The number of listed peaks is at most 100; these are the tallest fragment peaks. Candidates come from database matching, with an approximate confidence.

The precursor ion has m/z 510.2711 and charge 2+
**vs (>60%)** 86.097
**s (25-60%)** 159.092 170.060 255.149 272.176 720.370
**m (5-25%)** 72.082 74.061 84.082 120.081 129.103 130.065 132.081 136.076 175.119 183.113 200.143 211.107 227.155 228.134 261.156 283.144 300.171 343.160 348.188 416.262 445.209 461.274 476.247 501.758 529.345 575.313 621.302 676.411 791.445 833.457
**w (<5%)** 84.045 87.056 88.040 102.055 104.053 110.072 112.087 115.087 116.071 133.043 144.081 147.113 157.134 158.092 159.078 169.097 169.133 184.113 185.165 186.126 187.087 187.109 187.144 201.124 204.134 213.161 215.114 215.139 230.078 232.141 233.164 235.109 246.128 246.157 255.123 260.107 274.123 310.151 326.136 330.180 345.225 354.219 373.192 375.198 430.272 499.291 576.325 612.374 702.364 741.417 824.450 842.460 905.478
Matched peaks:
| m/z | ion |
|---|---|
| 147.11 | y1 |
| 204.13 | y2 |
| 261.16 | y3 |
| 348.19 | y4 |
| 461.27 | y5 |
| 621.30 | y6 |
| 720.37 | y7 |
| 833.46 | y8 |
| 300.17 | b2 |
| 129.10 | y1-H2O |
| 186.13 | y2-H2O |
| 187.11 | y2-NH3 |
| 330.18 | y4-H2O |
| 702.36 | y7-H2O |
| 272.18 | a2 |
| 501.76 | prec-NH3²⁺ |
| 183.11 | int LS-H2O |
| 185.17 | int LV-CO |
| 201.12 | int LS |
| 213.16 | int LV |
| 246.13 | int C[Carbamidomethyl]L-CO |
| 260.11 | int VC[Carbamidomethyl] |
| 274.12 | int C[Carbamidomethyl]L |
| 373.19 | int LVC[Carbamidomethyl] |
| 72.08 | V immonium |
| 84.08 | K-NH3 immonium |
| 86.10 | L/I immonium |
| 133.04 | C(cam) immonium |
| 159.09 | W immonium |
Proposed sequence: WLVC[Carbamidomethyl]LSGGK (near certain)
Mods: carbamidomethylation on C4
Protein match: tRNA-cytidine(32) 2-sulfurtransferase (ttcA, A1B0E2)
Measured neutral mass: 1018.528 Da
Probable second peptide in the scan: LNDFIALGR (2+), giving y1 175.12, b2 228.13, y2 232.14, b3 343.16, y3 345.23, y4 416.26, y5 529.35, y6 676.41, y7 791.45

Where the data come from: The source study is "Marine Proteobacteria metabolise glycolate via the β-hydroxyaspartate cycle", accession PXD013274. Sample source (organism): Paracoccus denitrificans PD1222. Experimental condition: strain: PD1222; material: cells; time: mid-exponential phase; extract: SDS lysate, tryptic peptides (SP3). Proteins were proteolysed with trypsin. The peptides were measured on Q Exactive.